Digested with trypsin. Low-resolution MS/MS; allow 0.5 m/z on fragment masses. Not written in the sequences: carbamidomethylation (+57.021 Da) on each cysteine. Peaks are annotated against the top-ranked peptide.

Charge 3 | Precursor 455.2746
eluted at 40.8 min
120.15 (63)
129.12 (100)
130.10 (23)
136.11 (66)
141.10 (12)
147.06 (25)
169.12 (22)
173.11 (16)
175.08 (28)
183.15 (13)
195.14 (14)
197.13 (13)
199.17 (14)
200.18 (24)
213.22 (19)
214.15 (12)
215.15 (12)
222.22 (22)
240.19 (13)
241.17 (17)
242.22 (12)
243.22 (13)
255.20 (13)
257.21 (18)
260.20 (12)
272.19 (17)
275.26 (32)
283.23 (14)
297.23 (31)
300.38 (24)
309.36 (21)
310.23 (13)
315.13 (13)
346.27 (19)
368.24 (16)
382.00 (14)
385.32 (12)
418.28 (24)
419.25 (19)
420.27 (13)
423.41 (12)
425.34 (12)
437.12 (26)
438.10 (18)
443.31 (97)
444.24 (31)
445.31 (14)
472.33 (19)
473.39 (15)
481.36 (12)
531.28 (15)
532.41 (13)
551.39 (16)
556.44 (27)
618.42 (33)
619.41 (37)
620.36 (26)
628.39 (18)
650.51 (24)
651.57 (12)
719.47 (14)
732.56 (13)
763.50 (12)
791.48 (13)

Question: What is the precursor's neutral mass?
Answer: 1362.802 Da, which is the difference m/z − 1.00728 multiplied by 3.

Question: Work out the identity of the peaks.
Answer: 120.15 is immonium F; 129.12 is y1-H2O or b2^2; 136.11 is immonium Y; 147.06 is y1; 240.19 is b2-NH3; 257.21 is b2; 275.26 is y2; 346.27 is y3; 368.24 is b3-NH3; 385.32 is b3; 443.31 is y4; 444.24 is y4 13C; 556.44 is y5; 618.42 is y10^2; 719.47 is y6

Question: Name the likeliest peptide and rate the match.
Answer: QKQLFYLPAKK [near certain, 99%]

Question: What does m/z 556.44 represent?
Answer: m/z: 556.44 | Ion: y5 | Description: the last 5 residues (LPAKK), charge 1+

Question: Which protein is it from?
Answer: Mortality factor 4-like protein 1 (Morf4l1, P60762), residues 217 to 227.

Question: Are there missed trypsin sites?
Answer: Count: 2. Location: after K2 and K10.

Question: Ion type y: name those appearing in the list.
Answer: y1, y2, y3, y4, y5, y6 and y10.